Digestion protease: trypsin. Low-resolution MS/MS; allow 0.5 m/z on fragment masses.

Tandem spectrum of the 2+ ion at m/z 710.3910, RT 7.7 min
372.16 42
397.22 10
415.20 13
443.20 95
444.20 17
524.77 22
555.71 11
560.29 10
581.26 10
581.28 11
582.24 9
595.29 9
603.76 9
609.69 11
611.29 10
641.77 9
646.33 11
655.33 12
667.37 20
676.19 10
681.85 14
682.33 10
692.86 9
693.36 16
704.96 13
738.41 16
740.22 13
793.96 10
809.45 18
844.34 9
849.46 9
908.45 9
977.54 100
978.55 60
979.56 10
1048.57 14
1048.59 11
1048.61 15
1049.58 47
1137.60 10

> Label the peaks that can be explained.
- 397.22: y3
- 667.37: y6
- 738.41: y7
- 809.45: y8
- 977.54: y10
- 1048.61: y11
- 524.77: y11^2
- 372.16: b2
- 443.20: b3
- 611.29: b5
- 682.33: b6
- 415.20: a3
- 444.20: b3 13C
- 978.55: y10 13C

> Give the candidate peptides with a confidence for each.
K[+114.0429]EAPAAAAAQIHK (very strong, 99%)

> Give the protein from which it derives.
40S small subunit ribosomal protein uS10 (A0A7L5NSX9), residues 9 to 21.

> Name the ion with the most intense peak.
m/z 977.54 is identified as y10, representing the last 10 residues (PAAAAAQIHK), charge 1+.

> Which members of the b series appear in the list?
b2, b3, b5 and b6.